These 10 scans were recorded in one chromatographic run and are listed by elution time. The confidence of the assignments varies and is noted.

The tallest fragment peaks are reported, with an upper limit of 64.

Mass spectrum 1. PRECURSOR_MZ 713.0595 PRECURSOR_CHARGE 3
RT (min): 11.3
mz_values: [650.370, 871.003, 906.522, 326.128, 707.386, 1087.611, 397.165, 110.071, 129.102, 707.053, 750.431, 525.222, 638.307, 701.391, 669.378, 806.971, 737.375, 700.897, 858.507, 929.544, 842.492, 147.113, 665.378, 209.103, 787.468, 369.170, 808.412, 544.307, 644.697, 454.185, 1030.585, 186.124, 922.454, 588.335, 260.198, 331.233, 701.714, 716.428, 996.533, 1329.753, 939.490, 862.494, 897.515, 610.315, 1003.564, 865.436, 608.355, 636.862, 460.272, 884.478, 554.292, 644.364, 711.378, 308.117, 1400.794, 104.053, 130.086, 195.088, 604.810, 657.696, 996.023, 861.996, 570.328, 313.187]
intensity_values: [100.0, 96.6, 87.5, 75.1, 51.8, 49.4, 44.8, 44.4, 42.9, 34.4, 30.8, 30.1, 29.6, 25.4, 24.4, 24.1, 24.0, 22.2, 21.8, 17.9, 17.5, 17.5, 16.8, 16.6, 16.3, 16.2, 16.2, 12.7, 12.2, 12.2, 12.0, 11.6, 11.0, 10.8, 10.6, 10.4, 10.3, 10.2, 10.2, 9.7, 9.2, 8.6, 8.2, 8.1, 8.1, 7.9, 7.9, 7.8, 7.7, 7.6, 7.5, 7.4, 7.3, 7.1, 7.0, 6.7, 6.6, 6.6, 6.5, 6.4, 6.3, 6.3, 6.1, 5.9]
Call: MGHAGAIVAGGKGTAAAKQEALK
Certainty: 0.99
Chemical formula: C91H157N29O28S | Bonds covered: 22 of 22 | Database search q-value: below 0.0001
Marked peaks:
y1+: 147.11
y2+: 260.20
y3+: 331.23
y4+: 460.27
y5+: 588.34
y6+: 716.43
y7+: 787.47
y8+: 858.51
y9+: 929.54
y10+: 1030.59
y11+: 1087.61
y11++: 544.31
y12++: 608.36
y13++: 636.86
y14+: 1329.75
y14++: 665.38
y15+: 1400.79
y15++: 700.90
y16++: 750.43
y17++: 806.97
y18++: 842.49
y19++: 871.00
y20++: 906.52
y21+++: 650.37
y22++: 1003.56
y22+++: 669.38
b3+: 326.13
b4+: 397.17
b5+: 454.19
b6+: 525.22
b7+: 638.31
b8+: 737.38
b9+: 808.41
b10+: 865.44
b11+: 922.45
b13++: 554.29
b14++: 604.81
b17++: 711.38
b21++: 939.49
b22++: 996.02
y1-H2O+: 129.10
y1-NH3+: 130.09
y5-H2O+: 570.33
y19-H2O++: 862.00
y19-NH3++: 862.49
y20-H2O++: 897.52
b3-H2O+: 308.12
a4+: 369.17
a7+: 610.32
parent-H2O+++: 707.05
parent-NH3+++: 707.39
internal GK: 186.12
internal GH: 195.09
internal HA: 209.10
internal AGAI: 313.19
immonium M: 104.05
immonium H: 110.07
b22++ isotope: 996.53

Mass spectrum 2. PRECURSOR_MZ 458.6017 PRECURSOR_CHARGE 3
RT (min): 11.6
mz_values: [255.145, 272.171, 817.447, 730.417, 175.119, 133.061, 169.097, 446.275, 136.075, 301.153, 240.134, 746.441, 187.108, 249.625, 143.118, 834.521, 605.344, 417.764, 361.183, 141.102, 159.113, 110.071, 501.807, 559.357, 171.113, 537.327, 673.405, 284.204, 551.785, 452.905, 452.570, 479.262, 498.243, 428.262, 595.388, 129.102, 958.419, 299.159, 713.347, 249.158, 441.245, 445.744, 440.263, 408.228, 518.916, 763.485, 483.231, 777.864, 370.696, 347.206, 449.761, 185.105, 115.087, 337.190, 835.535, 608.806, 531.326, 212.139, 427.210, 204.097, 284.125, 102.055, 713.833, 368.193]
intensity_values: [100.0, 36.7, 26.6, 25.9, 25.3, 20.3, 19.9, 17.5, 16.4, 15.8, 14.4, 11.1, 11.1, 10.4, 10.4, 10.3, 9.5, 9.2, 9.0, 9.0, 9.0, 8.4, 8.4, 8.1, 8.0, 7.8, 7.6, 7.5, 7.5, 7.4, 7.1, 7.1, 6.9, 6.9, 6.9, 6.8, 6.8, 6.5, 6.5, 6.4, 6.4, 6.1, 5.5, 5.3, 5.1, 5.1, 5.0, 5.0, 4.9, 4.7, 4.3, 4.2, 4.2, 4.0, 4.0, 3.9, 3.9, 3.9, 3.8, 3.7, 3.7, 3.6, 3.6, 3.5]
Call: KKAPAVPAAPAAPAN
Certainty: 0.90
Chemical formula: C62H104N18O17 | Bonds covered: 8 of 14 | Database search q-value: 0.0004
Marked peaks:
y1+: 133.06
y2+: 204.10
y3+: 301.15
b2++: 129.10
b6+: 595.39
b8+: 763.49
b9+: 834.52
b9++: 417.76
b11++: 501.81
b12++: 537.33
y3-NH3+: 284.13
Probable second peptide in the scan: VSGNIVATR (2+), giving y1+ 175.12, b2+ 187.11, y3+ 347.21, y4+ 446.28, y5+ 559.36, y7+ 730.42, y8+ 817.45

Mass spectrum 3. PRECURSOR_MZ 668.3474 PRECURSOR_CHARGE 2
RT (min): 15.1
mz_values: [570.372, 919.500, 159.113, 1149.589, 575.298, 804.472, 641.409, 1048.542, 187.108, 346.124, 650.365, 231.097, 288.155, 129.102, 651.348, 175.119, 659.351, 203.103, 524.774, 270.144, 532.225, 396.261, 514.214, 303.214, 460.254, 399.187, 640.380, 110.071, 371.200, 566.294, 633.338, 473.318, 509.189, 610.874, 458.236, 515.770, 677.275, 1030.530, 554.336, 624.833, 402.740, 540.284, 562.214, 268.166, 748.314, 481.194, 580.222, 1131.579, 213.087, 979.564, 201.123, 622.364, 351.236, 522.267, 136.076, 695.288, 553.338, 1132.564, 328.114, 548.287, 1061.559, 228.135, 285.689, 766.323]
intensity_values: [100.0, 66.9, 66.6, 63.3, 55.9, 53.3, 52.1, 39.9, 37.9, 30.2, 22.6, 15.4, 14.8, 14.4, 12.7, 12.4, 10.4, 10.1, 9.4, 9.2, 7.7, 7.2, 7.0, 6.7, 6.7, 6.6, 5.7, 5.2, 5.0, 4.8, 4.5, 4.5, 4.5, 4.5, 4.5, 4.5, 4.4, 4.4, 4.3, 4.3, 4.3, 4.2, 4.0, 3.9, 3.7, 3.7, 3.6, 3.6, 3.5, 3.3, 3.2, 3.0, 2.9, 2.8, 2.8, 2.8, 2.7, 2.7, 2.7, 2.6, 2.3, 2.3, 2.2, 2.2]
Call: SVTEDYAPGIKR
Certainty: 0.99
Chemical formula: C58H94N16O20 | Bonds covered: 10 of 11 | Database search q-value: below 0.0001
Marked peaks:
y1+: 175.12
y2+: 303.21
y4+: 473.32
y5+: 570.37
y6+: 641.41
y7+: 804.47
y7++: 402.74
y8+: 919.50
y8++: 460.25
y9+: 1048.54
y9++: 524.77
y10+: 1149.59
y10++: 575.30
y11++: 624.83
b2+: 187.11
b3+: 288.16
b5+: 532.23
b6+: 695.29
b7+: 766.32
y9-H2O+: 1030.53
y9-H2O++: 515.77
y10-H2O+: 1131.58
y10-NH3+: 1132.56
y10-H2O++: 566.29
b3-H2O+: 270.14
b4-H2O+: 399.19
b5-H2O+: 514.21
b6-H2O+: 677.28
b7-H2O+: 748.31
a2+: 159.11
internal VT: 201.12
internal TE-CO: 203.10
internal TE-H2O: 213.09
internal TE: 231.10
internal PGI: 268.17
internal TED-H2O: 328.11
internal TED: 346.12
internal PGIK: 396.26
internal TEDY: 509.19
immonium Y: 136.08

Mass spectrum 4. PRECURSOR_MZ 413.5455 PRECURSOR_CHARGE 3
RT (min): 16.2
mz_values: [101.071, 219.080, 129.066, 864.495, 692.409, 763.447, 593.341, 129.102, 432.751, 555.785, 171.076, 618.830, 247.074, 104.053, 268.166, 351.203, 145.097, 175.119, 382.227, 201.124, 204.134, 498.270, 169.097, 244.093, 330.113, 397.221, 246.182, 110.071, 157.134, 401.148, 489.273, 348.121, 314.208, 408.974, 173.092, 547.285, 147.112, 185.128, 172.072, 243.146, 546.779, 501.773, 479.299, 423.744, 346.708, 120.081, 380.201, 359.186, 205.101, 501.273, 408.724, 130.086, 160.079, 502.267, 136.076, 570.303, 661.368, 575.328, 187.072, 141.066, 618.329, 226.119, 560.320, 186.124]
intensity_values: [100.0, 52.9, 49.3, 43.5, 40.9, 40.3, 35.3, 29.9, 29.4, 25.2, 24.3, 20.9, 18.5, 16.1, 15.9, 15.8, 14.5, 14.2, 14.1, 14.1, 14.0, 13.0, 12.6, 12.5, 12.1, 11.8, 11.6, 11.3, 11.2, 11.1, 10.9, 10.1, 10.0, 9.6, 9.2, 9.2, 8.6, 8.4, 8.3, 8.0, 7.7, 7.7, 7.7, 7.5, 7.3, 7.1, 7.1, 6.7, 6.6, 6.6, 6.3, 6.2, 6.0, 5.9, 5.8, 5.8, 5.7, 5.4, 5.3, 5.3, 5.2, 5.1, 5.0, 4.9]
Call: GADMTAVNKFGK
Certainty: 0.99
Chemical formula: C53H87N15O17S | Bonds covered: 10 of 11 | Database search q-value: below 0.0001
Marked peaks:
y1+: 147.11
y2+: 204.13
y3+: 351.20
y4+: 479.30
y5+: 593.34
y6+: 692.41
y6++: 346.71
y7+: 763.45
y7++: 382.23
y8+: 864.50
y8++: 432.75
y9++: 498.27
y10++: 555.79
b2+: 129.07
b3+: 244.09
y1-H2O+: 129.10
y1-NH3+: 130.09
y2-H2O+: 186.12
y8-H2O++: 423.74
y10-H2O++: 546.78
a2+: 101.07
internal TA-CO: 145.10
internal TA: 173.09
internal AD: 187.07
internal DM-CO: 219.08
internal NK: 243.15
internal DM: 247.07
internal DMT-H2O: 330.11
internal DMT: 348.12
immonium M: 104.05
immonium F: 120.08
y10-H2O++ isotope: 547.29

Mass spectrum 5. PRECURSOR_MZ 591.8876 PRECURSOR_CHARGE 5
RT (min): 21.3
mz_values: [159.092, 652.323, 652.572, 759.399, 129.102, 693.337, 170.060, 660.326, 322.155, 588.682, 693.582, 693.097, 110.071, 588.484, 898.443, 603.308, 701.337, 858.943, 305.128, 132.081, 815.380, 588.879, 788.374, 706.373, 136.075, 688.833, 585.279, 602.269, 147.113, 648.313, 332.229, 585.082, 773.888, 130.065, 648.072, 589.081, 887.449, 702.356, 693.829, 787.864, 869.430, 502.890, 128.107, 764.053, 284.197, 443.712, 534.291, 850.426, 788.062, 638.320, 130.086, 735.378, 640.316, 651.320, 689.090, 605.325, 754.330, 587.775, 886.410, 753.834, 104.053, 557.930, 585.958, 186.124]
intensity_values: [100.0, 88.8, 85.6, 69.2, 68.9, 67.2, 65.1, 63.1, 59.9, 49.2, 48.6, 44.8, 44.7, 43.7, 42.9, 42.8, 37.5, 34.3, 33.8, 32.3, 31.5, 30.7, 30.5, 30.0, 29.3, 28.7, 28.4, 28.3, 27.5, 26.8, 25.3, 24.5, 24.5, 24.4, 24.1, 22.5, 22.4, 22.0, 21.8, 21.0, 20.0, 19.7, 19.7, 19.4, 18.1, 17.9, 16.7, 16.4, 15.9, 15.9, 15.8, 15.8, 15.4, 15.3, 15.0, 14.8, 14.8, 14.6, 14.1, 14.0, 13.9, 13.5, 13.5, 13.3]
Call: WYGGMAHELGHGLNLPHNHQTASDGKK
Certainty: 0.90
Chemical formula: C129H191N41O38S | Bonds covered: 11 of 26 | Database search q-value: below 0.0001
Marked peaks:
y1+: 147.11
y3+: 332.23
y5+: 534.29
y6+: 605.33
y7+: 706.37
y12++: 660.33
y14++: 773.89
y16++: 858.94
y21+++: 764.05
y24+++: 850.43
y25+++: 869.43
y1-H2O+: 129.10
y1-NH3+: 130.09
y12-H2O++: 651.32
b14-NH3++: 753.83
a2+: 322.16
parent-NH3^5: 588.48
immonium M: 104.05
immonium H: 110.07
immonium Y: 136.08
immonium W: 159.09
parent-NH3^5 isotope: 588.68
parent-NH3^5 2nd isotope: 588.88
parent-NH3^5 3rd isotope: 589.08
b14-NH3++ isotope: 754.33
Probable second peptide in the scan: RDWSGVNAQGVEVAER (3+), giving b5+ 602.27, y5+ 603.31, b6+ 701.34, y7+ 759.40, b7+ 815.38

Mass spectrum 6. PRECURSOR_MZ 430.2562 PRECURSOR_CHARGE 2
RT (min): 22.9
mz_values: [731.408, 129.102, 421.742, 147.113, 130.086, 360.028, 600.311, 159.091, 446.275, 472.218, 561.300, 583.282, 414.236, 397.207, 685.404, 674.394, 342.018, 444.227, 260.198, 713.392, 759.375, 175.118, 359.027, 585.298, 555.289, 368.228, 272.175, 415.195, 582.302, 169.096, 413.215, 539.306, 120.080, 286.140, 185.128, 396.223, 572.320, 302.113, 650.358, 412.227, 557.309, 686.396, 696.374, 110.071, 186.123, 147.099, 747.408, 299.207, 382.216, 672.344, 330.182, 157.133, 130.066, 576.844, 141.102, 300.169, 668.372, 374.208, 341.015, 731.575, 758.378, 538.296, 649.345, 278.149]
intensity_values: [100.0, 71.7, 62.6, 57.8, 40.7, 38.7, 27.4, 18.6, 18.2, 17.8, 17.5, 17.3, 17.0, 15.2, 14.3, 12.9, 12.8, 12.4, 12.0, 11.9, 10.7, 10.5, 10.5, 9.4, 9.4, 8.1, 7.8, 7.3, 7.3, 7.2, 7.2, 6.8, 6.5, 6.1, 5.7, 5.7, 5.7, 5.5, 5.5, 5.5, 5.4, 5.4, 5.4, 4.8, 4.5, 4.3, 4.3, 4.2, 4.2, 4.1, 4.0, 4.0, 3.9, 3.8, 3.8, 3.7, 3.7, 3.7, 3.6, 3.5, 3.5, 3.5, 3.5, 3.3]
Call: KGLDWIK
Certainty: 0.99
Chemical formula: C41H66N10O10 | Bonds covered: 6 of 6 | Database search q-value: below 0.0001
Marked peaks:
y1+: 147.11
y2+: 260.20
y3+: 446.28
y4+: 561.30
y5+: 674.39
y6+: 731.41
b2+: 186.12
b3+: 299.21
b4+: 414.24
b5+: 600.31
b6+: 713.39
y1-H2O+: 129.10
y1-NH3+: 130.09
b2-NH3+: 169.10
b4-H2O+: 396.22
b4-NH3+: 397.21
b5-H2O+: 582.30
b5-NH3+: 583.28
b6-NH3+: 696.37
a5+: 572.32
a6+: 685.40
parent-NH3++: 421.74
internal WI-CO: 272.18
internal GLD: 286.14
internal WI: 300.17
internal DW: 302.11
internal LDW: 415.20
internal GLDW: 472.22
immonium W: 159.09

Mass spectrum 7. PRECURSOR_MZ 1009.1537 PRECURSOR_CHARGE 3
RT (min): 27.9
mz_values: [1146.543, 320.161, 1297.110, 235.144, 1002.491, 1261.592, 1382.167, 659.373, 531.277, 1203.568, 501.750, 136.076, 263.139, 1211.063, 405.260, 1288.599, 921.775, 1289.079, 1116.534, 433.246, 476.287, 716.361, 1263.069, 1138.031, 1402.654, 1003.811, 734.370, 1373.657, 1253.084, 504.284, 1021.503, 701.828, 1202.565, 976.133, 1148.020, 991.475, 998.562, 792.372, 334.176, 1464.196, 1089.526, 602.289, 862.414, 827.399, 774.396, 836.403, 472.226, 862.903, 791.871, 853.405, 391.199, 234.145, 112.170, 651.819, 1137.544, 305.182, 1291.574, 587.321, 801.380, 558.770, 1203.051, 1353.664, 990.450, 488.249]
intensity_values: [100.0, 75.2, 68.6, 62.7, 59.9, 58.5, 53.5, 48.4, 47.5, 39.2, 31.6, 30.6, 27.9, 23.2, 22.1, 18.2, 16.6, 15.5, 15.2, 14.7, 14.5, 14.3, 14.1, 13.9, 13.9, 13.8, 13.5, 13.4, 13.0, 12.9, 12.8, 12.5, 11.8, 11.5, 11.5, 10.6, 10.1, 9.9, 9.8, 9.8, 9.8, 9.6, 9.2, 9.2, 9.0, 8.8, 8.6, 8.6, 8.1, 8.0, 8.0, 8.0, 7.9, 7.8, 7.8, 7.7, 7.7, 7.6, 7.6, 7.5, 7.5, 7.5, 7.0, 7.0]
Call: VYGLATEPGARESMGGFVSNPMDKPEASK
Certainty: 0.99
Chemical formula: C130H205N35O44S2 | Bonds covered: 16 of 28 | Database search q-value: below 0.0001
Marked peaks:
y2+: 234.15
y3+: 305.18
y5+: 531.28
y6+: 659.37
y7+: 774.40
y9+: 1002.49
y9++: 501.75
y10+: 1116.53
y10++: 558.77
y11+: 1203.57
y11++: 602.29
y12++: 651.82
y22++: 1146.54
y23++: 1211.06
y24++: 1261.59
y25++: 1297.11
y26++: 1353.66
y27++: 1382.17
y27+++: 921.78
y28+++: 976.13
b2+: 263.14
b3+: 320.16
b4+: 433.25
b5+: 504.28
b7+: 734.37
b17++: 862.41
y22-H2O++: 1137.54
y22-NH3++: 1138.03
y24-NH3++: 1253.08
y25-NH3++: 1288.60
y27-NH3++: 1373.66
b6-H2O+: 587.32
b7-H2O+: 716.36
b17-H2O++: 853.41
a2+: 235.14
a5+: 476.29
internal YGL: 334.18
internal GFVS: 391.20
internal PMDK: 472.23
immonium Y: 136.08

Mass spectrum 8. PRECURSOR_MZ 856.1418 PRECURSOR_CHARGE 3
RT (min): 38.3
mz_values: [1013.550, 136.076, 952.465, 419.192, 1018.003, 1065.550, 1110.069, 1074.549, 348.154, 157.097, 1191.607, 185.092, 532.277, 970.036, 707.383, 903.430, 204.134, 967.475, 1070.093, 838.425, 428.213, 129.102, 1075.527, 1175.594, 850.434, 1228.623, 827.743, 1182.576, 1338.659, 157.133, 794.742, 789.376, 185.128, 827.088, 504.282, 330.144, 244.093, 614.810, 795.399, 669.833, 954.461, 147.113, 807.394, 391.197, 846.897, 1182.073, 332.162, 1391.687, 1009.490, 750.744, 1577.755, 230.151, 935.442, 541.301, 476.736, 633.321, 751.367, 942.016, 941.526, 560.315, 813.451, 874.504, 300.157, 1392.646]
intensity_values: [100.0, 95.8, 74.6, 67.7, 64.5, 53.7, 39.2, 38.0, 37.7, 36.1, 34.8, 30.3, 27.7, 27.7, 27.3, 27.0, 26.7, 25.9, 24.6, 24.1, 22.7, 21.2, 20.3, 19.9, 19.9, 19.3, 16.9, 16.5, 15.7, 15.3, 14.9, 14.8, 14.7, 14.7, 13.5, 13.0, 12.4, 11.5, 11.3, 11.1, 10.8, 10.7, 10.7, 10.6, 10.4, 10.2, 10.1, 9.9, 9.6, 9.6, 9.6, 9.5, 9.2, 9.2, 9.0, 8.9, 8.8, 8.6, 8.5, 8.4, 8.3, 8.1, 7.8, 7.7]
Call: ALDQISGGSISHEEGTRILTALGLK
Certainty: 0.90
Chemical formula: C110H188N32O38 | Bonds covered: 7 of 24 | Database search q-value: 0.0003
Marked peaks:
y1+: 147.11
y18++: 941.53
y19++: 970.04
y20++: 1013.55
y21++: 1070.09
b2+: 185.13
b3+: 300.16
b4+: 428.21
b5+: 541.30
y1-H2O+: 129.10
a2+: 157.13
Probable second peptide in the scan: SPYAITKLDGEYYLNMFRAEGK (3+), giving b2+ 185.09, y2+ 204.13, b3+ 348.15, b4+ 419.19, b5+ 532.28, y5+ 560.32, b6+ 633.32, y6+ 707.38, y7+ 838.43, b8+ 874.50, y8+ 952.47, y9+ 1065.55, b11+ 1175.59, y10+ 1228.62, b12+ 1338.66, y11+ 1391.69

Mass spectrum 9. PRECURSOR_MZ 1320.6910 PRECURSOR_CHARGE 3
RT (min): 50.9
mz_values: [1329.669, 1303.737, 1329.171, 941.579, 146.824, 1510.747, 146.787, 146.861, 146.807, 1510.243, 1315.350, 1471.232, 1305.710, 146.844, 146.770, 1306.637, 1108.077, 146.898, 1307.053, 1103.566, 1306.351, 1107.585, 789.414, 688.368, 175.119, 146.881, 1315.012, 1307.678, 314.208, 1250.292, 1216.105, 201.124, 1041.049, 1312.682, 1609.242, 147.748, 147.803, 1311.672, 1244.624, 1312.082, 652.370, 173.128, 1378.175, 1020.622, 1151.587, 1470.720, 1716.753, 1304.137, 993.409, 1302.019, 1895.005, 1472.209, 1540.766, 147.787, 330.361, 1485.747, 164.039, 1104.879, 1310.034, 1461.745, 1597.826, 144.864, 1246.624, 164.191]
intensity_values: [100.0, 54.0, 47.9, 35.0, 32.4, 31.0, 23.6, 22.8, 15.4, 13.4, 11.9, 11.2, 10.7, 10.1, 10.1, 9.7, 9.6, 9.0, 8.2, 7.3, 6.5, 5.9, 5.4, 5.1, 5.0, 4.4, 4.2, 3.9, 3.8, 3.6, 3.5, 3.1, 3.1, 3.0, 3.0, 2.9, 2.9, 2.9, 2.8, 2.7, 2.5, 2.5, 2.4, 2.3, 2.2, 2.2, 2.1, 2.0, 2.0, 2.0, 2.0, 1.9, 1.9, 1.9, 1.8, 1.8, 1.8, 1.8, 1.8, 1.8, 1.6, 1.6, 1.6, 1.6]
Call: VIPNLDVIRPADPEETAGAWMAAMQRADGPTALILTR
Certainty: 0.60
Marked peaks:
y1+: 175.12
y9+: 941.58
y22++: 1151.59
y23++: 1216.11
y25++: 1329.17
y28++: 1470.72
b6+: 652.37
b9+: 1020.62
b12+: 1303.74
b28++: 1510.24
y26-NH3++: 1378.18
parent-NH3+++: 1315.01
parent-NH3+++ isotope: 1315.35
y25++ isotope: 1329.67
b28++ isotope: 1510.75

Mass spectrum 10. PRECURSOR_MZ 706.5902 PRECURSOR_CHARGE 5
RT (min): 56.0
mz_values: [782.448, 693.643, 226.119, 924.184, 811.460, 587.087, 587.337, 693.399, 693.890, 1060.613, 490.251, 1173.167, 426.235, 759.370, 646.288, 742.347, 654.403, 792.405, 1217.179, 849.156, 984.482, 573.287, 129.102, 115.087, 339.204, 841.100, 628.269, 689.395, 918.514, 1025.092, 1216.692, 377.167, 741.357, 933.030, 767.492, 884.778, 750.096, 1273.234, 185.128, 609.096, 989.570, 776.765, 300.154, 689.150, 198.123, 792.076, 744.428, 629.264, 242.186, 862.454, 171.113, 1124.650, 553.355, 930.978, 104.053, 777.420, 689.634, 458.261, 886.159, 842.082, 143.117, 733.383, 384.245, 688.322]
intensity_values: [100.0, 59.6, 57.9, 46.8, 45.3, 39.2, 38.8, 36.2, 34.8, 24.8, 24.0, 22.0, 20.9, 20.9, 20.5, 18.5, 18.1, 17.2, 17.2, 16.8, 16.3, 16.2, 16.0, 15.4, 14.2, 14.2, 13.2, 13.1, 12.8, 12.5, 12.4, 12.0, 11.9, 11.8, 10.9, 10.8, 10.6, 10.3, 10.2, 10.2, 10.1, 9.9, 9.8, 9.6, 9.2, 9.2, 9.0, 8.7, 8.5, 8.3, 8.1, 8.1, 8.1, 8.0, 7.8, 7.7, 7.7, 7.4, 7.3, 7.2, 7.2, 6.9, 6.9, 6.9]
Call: LADMNTLPQISPQAALNLVRNMAEGLLTLHRK
Certainty: 0.90
Chemical formula: C153H262N46O45S2 | Bonds covered: 15 of 31 | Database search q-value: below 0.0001
Marked peaks:
y4+: 553.36
y5+: 654.40
y6+: 767.49
y6++: 384.25
y16++: 933.03
y17++: 989.57
y18++: 1025.09
y19++: 1060.61
y20++: 1124.65
y20+++: 750.10
y21++: 1173.17
y21+++: 782.45
y22++: 1216.69
y22+++: 811.46
y23++: 1273.23
y23+++: 849.16
y25+++: 924.18
b2+: 185.13
b3+: 300.15
b6+: 646.29
b7+: 759.37
b9+: 984.48
y1-H2O+: 129.10
b6-H2O+: 628.27
b6-NH3+: 629.26
b7-H2O+: 741.36
b7-NH3+: 742.35
internal GL-CO: 143.12
internal GL: 171.11
internal PQ-CO: 198.12
internal PQ: 226.12
internal LPQ: 339.20
internal NTLP: 426.24
immonium M: 104.05

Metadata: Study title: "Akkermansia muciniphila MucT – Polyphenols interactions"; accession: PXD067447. Sample species: Akkermansia muciniphila ATCC BAA-835. Sample conditions: strain: MucT (ATCC BAA-835); material: cells; medium: basal medium; treatment: vehicle control; time: 12 h. Digestion of the proteins employed trypsin. Fragmentation was carried out by HCD, with Orbitrap Exploris 480 as the instrument.